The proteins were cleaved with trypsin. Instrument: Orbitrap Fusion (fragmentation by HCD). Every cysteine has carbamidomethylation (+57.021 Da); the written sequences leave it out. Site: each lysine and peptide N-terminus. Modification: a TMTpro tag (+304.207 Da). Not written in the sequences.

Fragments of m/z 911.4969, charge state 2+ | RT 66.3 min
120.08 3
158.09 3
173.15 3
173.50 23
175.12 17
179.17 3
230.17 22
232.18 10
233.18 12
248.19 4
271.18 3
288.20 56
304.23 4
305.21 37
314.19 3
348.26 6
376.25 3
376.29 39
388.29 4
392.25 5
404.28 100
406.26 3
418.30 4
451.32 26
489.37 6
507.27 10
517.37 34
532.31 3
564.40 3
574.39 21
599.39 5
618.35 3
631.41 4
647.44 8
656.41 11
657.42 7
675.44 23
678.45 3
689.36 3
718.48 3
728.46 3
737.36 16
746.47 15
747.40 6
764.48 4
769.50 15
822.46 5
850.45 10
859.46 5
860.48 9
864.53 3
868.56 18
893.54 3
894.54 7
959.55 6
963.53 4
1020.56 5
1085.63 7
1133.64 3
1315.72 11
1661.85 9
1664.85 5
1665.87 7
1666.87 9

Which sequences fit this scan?
SDTELLGLSAQDLR
Estimated confidence: confident, 99%

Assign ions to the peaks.
175.12 [y1], 288.20 [y2], 689.36 [y6], 859.46 [y8], 1085.63 [y10], 1315.72 [y12], 392.25 [b1], 507.27 [b2], 737.36 [b4], 850.45 [b5], 963.53 [b6], 1020.56 [b7], 1133.64 [b8], 158.09 [y1-NH3], 271.18 [y2-NH3], 305.21 [cleaved tag]

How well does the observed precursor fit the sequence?
The mass error is -0.7 ppm, as the calculated m/z is 911.4975.

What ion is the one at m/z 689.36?
The peak at m/z 689.36 is y6: the last 6 residues (SAQDLR), charge 1+.

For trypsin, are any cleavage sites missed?
No site was missed.